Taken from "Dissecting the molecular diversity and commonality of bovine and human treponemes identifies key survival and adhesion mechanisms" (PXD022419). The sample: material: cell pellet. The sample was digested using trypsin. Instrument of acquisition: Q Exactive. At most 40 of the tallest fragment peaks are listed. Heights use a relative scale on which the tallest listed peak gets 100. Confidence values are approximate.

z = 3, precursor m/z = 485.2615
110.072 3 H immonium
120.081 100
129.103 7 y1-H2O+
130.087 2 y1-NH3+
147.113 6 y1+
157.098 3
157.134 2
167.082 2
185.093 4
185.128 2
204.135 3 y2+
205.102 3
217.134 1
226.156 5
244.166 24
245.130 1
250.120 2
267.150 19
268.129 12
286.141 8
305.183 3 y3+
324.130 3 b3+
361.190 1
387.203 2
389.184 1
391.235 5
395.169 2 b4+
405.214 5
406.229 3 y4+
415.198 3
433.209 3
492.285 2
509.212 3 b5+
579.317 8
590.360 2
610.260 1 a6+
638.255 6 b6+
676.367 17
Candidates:
  DAHANEILALTTGK (confidence 90%)
Modifications: none; Mass error: +3.7 ppm; Share of listed intensity explained: 16%; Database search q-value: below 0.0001; Protein match: Probable sugar-binding periplasmic protein (HMPREF9195_00152, A0AA87NSF0); Protein positions: 354-367; Residues the ladder does not order: D1-H3, I7-L10